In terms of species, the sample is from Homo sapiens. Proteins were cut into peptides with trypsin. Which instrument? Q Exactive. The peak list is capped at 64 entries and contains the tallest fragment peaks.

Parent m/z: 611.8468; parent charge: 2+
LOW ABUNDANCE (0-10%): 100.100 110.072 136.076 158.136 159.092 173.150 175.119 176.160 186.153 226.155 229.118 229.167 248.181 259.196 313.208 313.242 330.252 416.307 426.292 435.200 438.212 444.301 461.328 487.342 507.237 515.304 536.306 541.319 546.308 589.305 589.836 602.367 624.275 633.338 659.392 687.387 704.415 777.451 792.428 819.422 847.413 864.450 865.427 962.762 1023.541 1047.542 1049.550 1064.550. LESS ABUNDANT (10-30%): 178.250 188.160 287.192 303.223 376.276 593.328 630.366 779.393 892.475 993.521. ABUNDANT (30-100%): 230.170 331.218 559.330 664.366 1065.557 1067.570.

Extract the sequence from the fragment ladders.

The precursor has m/z 611.8468 and charge 2+, which gives a neutral mass of 1221.679 Da.

We read the y series from the C-terminus, starting from water plus a proton (19.018):
y1 376.276: +357.258 = K(+229.16)
y2 536.306: +160.030 = C(+57.02)
y3 593.328: +57.022 = G
y4 664.366: +71.038 = A
y5 779.393: +115.027 = D
y6 892.475: +113.082 = L/I
Taking the last y ion from MH+ leaves 330.21 = T with the terminal +229.16

The b ions, taken from the N-terminus, build up from a proton (1.007):
b1 331.218: +330.211 = T with the terminal +229.16
b2 444.301: +113.083 = L/I
b3 559.330: +115.029 = D
b4 630.366: +71.036 = A
b5 687.387: +57.021 = G
b6 847.413: +160.026 = C(+57.02)
Whole peptide (MH+, less water) minus the last b ion: 357.26 = K(+229.16)

The matching peptide is [+229.1629]-TIDAGC[+57.0215]K[+229.1629]; 1221.679 Da is its calculated mass. The steps do not tell L from I, so the letters chosen there are not shown by the ladders.

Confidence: firm
Peak identities:
376.28  y1
536.31  y2
593.33  y3
664.37  y4
779.39  y5
892.48  y6
331.22  b1
444.30  b2
559.33  b3
630.37  b4
687.39  b5
847.41  b6
426.29  b2-H2O
541.32  b3-H2O
303.22  a1
416.31  a2
602.37  a4
659.39  a5
819.42  a6
229.12  int ID
230.17  tag ion